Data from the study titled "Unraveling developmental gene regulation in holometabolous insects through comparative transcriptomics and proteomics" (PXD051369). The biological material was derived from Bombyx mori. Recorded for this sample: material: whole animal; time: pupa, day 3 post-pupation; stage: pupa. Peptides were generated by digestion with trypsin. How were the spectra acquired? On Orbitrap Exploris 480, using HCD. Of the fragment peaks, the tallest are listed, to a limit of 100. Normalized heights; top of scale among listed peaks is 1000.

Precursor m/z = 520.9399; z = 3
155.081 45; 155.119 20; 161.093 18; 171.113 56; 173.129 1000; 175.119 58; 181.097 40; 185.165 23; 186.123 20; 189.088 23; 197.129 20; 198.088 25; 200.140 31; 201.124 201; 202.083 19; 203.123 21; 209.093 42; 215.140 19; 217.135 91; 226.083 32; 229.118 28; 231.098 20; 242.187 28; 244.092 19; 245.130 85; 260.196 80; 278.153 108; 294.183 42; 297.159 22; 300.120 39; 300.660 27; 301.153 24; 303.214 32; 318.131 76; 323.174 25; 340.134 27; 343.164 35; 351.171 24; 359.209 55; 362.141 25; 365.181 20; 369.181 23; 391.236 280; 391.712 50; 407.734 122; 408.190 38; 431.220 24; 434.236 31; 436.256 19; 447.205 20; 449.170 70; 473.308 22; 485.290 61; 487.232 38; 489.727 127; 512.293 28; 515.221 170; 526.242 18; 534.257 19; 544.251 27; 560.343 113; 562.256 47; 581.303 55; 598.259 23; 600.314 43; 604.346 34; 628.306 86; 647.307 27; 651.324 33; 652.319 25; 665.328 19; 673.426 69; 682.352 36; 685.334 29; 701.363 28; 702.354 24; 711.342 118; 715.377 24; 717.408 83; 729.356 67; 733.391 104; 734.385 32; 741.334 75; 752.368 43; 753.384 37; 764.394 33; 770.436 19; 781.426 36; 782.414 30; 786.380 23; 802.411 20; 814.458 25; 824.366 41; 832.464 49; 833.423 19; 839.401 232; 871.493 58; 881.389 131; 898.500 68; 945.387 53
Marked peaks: 294.183 [y2 +FK] | 391.236 [y3 +P] | 604.346 [y5 +NV] | 733.391 [y6 +E] | 832.464 [y7 +V] | 515.221 [b5] | 628.306 [b6 +L] | 729.356 [b7 +T] | 365.181 [b7(2+)] | 715.377 [y6-18] | 711.342 [b7-18] | 600.314 [a6] | 701.363 [a7]
Ranked matches:
1) GRDGELTVENVPFK (very strong)
Modified residues: none
Molecular formula: C68H109N19O23
Theoretical neutral mass: 1559.7944 Da
Mass error: +2.2 ppm
Order taken from the database: G1-E5, N10-V11, F13-K14